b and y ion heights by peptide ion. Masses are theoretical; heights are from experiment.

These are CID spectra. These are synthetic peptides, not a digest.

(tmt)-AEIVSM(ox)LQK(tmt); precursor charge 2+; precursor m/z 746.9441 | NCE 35
pic 301.207 intensité 7 b1
pic 376.276 intensité 64 y1
pic 430.250 intensité 43 b2
pic 504.334 intensité 32 y2
pic 543.334 intensité 39 b3
pic 617.418 intensité 25 y3
pic 642.402 intensité 57 b4
pic 729.434 intensité 32 b5
pic 764.454 intensité 7 y4
pic 851.486 intensité 36 y5
pic 876.470 intensité 14 b6
pic 950.554 intensité 25 y6
pic 989.554 intensité 100 b7
pic 1063.638 intensité 18 y7
pic 1117.612 intensité 25 b8
pic 1192.681 intensité 7 y8

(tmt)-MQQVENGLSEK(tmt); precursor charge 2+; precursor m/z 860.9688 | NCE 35
pic 361.211 intensité 45 b1
pic 376.276 intensité 100 y1
pic 489.269 intensité 59 b2
pic 505.318 intensité 45 y2
pic 592.350 intensité 86 y3
pic 616.838 intensité 9 y9^2
pic 617.328 intensité 100 b3
pic 705.434 intensité 27 y4
pic 716.396 intensité 86 b4
pic 762.456 intensité 95 y5
pic 845.439 intensité 100 b5
pic 876.499 intensité 82 y6
pic 959.482 intensité 68 b6
pic 1005.541 intensité 95 y7
pic 1016.503 intensité 36 b7
pic 1104.610 intensité 68 y8
pic 1129.587 intensité 64 b8
pic 1216.619 intensité 27 b9
pic 1232.668 intensité 32 y9
pic 1345.662 intensité 50 b10
pic 1360.727 intensité 32 y10

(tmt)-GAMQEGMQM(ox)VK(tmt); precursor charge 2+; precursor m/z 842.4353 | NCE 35
pic 376.276 intensité 100 y1
pic 746.370 intensité 100 b5
pic 938.500 intensité 50 y6
pic 1308.595 intensité 50 b10

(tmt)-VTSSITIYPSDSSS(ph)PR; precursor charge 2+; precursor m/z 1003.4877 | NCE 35
pic 329.239 intensité 10 b1
pic 430.286 intensité 12 b2
pic 439.170 intensité 7 y3
pic 456.677 intensité 6 y8^2
pic 517.318 intensité 13 b3
pic 526.202 intensité 5 y4
pic 538.208 intensité 11 y9^2
pic 594.750 intensité 7 y10^2
pic 604.350 intensité 28 b4
pic 613.234 intensité 27 y5
pic 645.274 intensité 15 y11^2
pic 701.816 intensité 12 y12^2
pic 717.434 intensité 44 b5
pic 728.261 intensité 13 y6
pic 745.332 intensité 10 y13^2
pic 788.848 intensité 12 y14^2
pic 815.293 intensité 60 y7
pic 818.482 intensité 48 b6
pic 839.372 intensité 11 y15^2
pic 912.346 intensité 66 y8
pic 931.566 intensité 100 b7
pic 1075.409 intensité 34 y9
pic 1094.630 intensité 99 b8
pic 1188.493 intensité 15 y10
pic 1191.682 intensité 23 b9
pic 1278.714 intensité 9 b10
pic 1289.541 intensité 27 y11
pic 1393.741 intensité 64 b11
pic 1402.625 intensité 7 y12
pic 1480.773 intensité 6 b12
pic 1489.657 intensité 5 y13
pic 1567.805 intensité 8 b13
pic 1576.689 intensité 3 y14
pic 1677.737 intensité 12 y15
pic 1734.804 intensité 2 b14
pic 1831.856 intensité 11 b15

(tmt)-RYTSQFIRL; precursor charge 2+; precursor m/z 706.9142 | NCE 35
pic 386.271 intensité 2 b1
pic 506.774 intensité 3 b6^2
pic 549.335 intensité 2 b2
pic 563.316 intensité 4 b7^2
pic 641.367 intensité 30 b8^2
pic 650.382 intensité 100 b3
pic 676.414 intensité 3 y5
pic 864.494 intensité 1 y7
pic 865.473 intensité 2 b5
pic 1012.541 intensité 2 b6
pic 1027.557 intensité 6 y8
pic 1125.625 intensité 3 b7

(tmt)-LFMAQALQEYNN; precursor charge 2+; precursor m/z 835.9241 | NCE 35
pic 247.104 intensité 6 y2
pic 343.254 intensité 7 b1
pic 410.167 intensité 17 y3
pic 490.323 intensité 11 b2
pic 539.210 intensité 26 y4
pic 621.363 intensité 22 b3
pic 667.268 intensité 48 y5
pic 692.400 intensité 19 b4
pic 780.352 intensité 22 y6
pic 820.459 intensité 41 b5
pic 851.389 intensité 16 y7
pic 891.496 intensité 39 b6
pic 979.448 intensité 13 y8
pic 1004.580 intensité 100 b7
pic 1050.485 intensité 13 y9
pic 1132.639 intensité 82 b8
pic 1181.526 intensité 6 y10
pic 1261.681 intensité 51 b9
pic 1328.594 intensité 6 y11
pic 1424.745 intensité 39 b10

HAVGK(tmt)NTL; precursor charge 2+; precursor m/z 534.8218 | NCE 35
pic 209.103 intensité 50 b2
pic 233.150 intensité 1 y2
pic 308.172 intensité 13 b3
pic 347.193 intensité 2 y3
pic 361.729 intensité 14 b5^2
pic 365.193 intensité 3 b4
pic 381.240 intensité 1 y5^2
pic 418.751 intensité 19 b6^2
pic 430.774 intensité 6 y6^2
pic 466.292 intensité 16 y7^2
pic 469.274 intensité 30 b7^2
pic 704.450 intensité 5 y4
pic 722.451 intensité 2 b5
pic 761.472 intensité 67 y5
pic 860.540 intensité 100 y6
pic 931.577 intensité 17 y7

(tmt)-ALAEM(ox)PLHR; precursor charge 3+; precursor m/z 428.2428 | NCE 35
pic 175.119 intensité 16 y1
pic 213.135 intensité 5 y3^2
pic 261.661 intensité 31 y4^2
pic 301.207 intensité 3 b1
pic 312.178 intensité 12 y2
pic 335.179 intensité 24 y5^2
pic 399.700 intensité 14 y6^2
pic 414.291 intensité 24 b2
pic 485.328 intensité 45 b3
pic 491.761 intensité 3 y8^2
pic 522.315 intensité 100 y4
pic 554.805 intensité 10 b8^2
pic 614.371 intensité 45 b4
pic 669.350 intensité 3 y5
pic 761.406 intensité 10 b5

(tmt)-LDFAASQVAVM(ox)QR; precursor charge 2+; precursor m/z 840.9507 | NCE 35
pic 303.178 intensité 2 y2
pic 343.254 intensité 16 b1
pic 450.213 intensité 8 y3
pic 458.281 intensité 100 b2
pic 467.742 intensité 1 y8^2
pic 538.779 intensité 1 y10^2
pic 549.281 intensité 6 y4
pic 605.350 intensité 22 b3
pic 620.318 intensité 14 y5
pic 676.387 intensité 27 b4
pic 719.387 intensité 10 y6
pic 747.424 intensité 30 b5
pic 834.456 intensité 2 b6
pic 847.445 intensité 3 y7
pic 934.477 intensité 22 y8
pic 962.514 intensité 16 b7
pic 1005.515 intensité 21 y9
pic 1061.583 intensité 26 b8
pic 1076.552 intensité 18 y10
pic 1132.620 intensité 21 b9
pic 1223.620 intensité 70 y11
pic 1231.688 intensité 31 b10
pic 1338.647 intensité 21 y12
pic 1378.724 intensité 6 b11
pic 1506.782 intensité 4 b12

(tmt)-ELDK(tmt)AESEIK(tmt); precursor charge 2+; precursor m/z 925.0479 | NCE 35
pic 359.213 intensité 9 b1
pic 376.276 intensité 20 y1
pic 472.297 intensité 5 b2
pic 489.360 intensité 21 y2
pic 572.834 intensité 4 b6^2
pic 587.324 intensité 43 b3
pic 616.350 intensité 7 b7^2
pic 618.402 intensité 5 y3
pic 631.890 intensité 100 y7^2
pic 680.872 intensité 18 b8^2
pic 689.403 intensité 6 y8^2
pic 705.434 intensité 28 y4
pic 737.414 intensité 8 b9^2
pic 745.945 intensité 36 y9^2
pic 834.477 intensité 11 y5
pic 905.514 intensité 14 y6
pic 944.582 intensité 10 b4
pic 1015.619 intensité 12 b5
pic 1144.661 intensité 24 b6
pic 1231.693 intensité 3 b7
pic 1262.772 intensité 38 y7
pic 1360.736 intensité 22 b8
pic 1377.799 intensité 5 y8
pic 1473.820 intensité 15 b9
pic 1490.883 intensité 6 y9

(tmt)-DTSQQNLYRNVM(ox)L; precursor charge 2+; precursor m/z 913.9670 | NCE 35
pic 345.197 intensité 27 b1
pic 661.335 intensité 9 b4
pic 668.346 intensité 18 b9^2
pic 725.368 intensité 36 b10^2
pic 774.902 intensité 100 b11^2
pic 789.394 intensité 9 b5
pic 811.413 intensité 9 y6
pic 848.420 intensité 64 b12^2
pic 1016.521 intensité 27 b7
pic 1179.584 intensité 9 b8
pic 1482.737 intensité 18 y12

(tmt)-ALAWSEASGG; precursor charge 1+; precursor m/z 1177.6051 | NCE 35
pic 414.291 intensité 26 b2
pic 485.328 intensité 54 b3
pic 671.408 intensité 50 b4
pic 693.284 intensité 1 y7
pic 758.440 intensité 38 b5
pic 887.482 intensité 98 b6
pic 958.520 intensité 100 b7
pic 1045.552 intensité 73 b8
pic 1102.573 intensité 22 b9

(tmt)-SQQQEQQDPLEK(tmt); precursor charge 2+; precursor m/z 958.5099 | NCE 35
pic 376.276 intensité 10 y1
pic 445.261 intensité 2 b2
pic 505.318 intensité 5 y2
pic 573.319 intensité 3 b3
pic 618.402 intensité 1 y3
pic 701.378 intensité 5 b4
pic 715.455 intensité 100 y4
pic 830.482 intensité 16 y5
pic 1086.599 intensité 11 y7
pic 1201.565 intensité 88 b8
pic 1215.642 intensité 4 y8
pic 1343.700 intensité 2 y9
pic 1411.702 intensité 3 b10
pic 1471.759 intensité 1 y10
pic 1540.744 intensité 8 b11

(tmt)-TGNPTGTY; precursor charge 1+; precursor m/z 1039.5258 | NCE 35
pic 331.218 intensité 7 b1
pic 388.239 intensité 9 b2
pic 502.282 intensité 100 b3
pic 538.251 intensité 12 y5
pic 599.335 intensité 13 b4
pic 652.294 intensité 1 y6
pic 700.383 intensité 38 b5
pic 709.315 intensité 1 y7
pic 757.404 intensité 40 b6
pic 858.452 intensité 62 b7